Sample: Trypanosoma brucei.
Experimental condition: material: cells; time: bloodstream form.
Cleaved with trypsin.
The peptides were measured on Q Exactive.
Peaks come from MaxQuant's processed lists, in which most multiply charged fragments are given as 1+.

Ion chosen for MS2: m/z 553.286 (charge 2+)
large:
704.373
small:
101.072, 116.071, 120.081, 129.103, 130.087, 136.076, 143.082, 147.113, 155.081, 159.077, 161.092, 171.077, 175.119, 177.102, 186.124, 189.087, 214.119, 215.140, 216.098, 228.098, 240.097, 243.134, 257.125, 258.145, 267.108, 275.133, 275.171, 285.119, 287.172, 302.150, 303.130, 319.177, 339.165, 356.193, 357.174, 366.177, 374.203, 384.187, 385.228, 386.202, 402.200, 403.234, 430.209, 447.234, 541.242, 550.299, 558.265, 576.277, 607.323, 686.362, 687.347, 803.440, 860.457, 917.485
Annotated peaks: 147.113 -> y1 +K | 275.171 -> y2 +Q | 403.234 -> y3 +Q | 550.299 -> y4 +F | 607.323 -> y5 +G | 704.373 -> y6 +P | 803.440 -> y7 +V | 860.457 -> y8 +G | 917.485 -> y9 +G | 189.087 -> b2 +ST | 303.130 -> b4 +GG | 402.200 -> b5 +V | 129.103 -> y1-H2O | 130.087 -> y1-NH3 | 258.145 -> y2-NH3 | 386.202 -> y3-NH3 | 687.347 -> y6-NH3 | 171.077 -> b2-H2O | 228.098 -> b3-H2O | 285.119 -> b4-H2O | 384.187 -> b5-H2O | 161.092 -> a2 | 275.133 -> a4 | 374.203 -> a5 | 155.081 -> internal-PG | 159.077 -> internal-TG | 214.119 -> internal-GGV | 216.098 -> internal-TGG | 257.125 -> internal-QQ | 302.150 -> internal-PGF | 430.209 -> internal-PGFQ | 558.265 -> internal-PGFQQ | 101.072 -> Q immonium | 120.081 -> F immonium
Proposed peptide: STGGVPGFQQK (0.99)
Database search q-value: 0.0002
Protein: Phosphoglycerate kinase, glycosomal (P07378)
Protein positions: 79-89
Protein's organism: Trypanosoma brucei
Residues the ladder does not order: S1-T2